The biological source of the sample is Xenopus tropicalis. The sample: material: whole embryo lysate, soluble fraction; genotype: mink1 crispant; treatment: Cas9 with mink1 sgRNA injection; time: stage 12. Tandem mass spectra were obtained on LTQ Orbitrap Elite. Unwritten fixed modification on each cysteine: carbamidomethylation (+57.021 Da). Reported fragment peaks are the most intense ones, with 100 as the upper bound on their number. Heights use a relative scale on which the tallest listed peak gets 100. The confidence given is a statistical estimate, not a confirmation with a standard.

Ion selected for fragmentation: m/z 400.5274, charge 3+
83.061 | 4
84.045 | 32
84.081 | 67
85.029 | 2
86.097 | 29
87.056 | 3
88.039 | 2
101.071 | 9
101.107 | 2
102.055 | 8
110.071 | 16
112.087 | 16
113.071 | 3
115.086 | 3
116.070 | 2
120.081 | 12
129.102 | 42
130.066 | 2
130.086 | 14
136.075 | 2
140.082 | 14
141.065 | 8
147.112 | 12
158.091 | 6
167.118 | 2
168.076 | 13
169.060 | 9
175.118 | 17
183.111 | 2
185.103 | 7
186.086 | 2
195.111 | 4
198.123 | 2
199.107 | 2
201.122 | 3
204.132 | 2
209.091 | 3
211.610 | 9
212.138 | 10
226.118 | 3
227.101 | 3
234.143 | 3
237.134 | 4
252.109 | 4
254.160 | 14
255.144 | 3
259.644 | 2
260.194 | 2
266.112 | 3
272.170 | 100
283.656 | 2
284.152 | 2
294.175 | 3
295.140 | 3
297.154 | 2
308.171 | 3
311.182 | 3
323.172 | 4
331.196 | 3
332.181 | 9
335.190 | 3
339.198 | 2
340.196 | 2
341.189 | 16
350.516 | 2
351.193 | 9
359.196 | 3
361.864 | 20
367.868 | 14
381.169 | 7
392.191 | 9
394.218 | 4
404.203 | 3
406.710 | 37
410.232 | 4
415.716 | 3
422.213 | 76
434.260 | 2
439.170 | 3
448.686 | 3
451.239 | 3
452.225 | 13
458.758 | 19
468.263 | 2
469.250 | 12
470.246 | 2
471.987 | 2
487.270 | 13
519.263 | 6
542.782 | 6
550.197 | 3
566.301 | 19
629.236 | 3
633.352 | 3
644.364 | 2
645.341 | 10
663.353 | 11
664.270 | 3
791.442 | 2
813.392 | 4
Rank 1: QGPRPPQS[+79.9663]PR - high, 99%
Modifications: phosphorylation on S8
Elemental formula: C47H79N18O17P
Monoisotopic mass: 1198.5608 Da
Precursor error: -0.4 ppm
Matched intensity: 52%
Cleavages seen: 7 of 9
Ions assigned:
84.045 → immonium Q-NH3
101.071 → a1
112.087 → immonium R-NH3
158.091 → a2
167.118 → int PP-CO
168.076 → b2-H2O
169.060 → b2-NH3
175.118 → y1
186.086 → b2
195.111 → int PP
198.123 → int PQ-CO
211.610 → b4-NH3^2
226.118 → int PQ
254.160 → y2-H2O
255.144 → a3
259.644 → b5-H2O^2
266.112 → b3-NH3
272.170 → y2
283.656 → y5-H3PO4^2
308.171 → b6-H2O^2
311.182 → int GPR
323.172 → int PPQ
332.181 → y6-H3PO4^2
341.189 → y3-H3PO4
367.868 → parent-H3PO4^3
381.169 → y6^2
410.232 → y7-H3PO4^2
415.716 → b8-H3PO4^2
422.213 → b4-NH3
439.170 → y3
458.758 → y8-H3PO4^2
469.250 → y4-H3PO4
470.246 → y4-H3PO4 isotope
487.270 → y9-H3PO4^2
519.263 → b5-NH3
550.197 → y4-NH3
566.301 → y5-H3PO4
633.352 → b6
663.353 → y6-H3PO4
664.270 → y5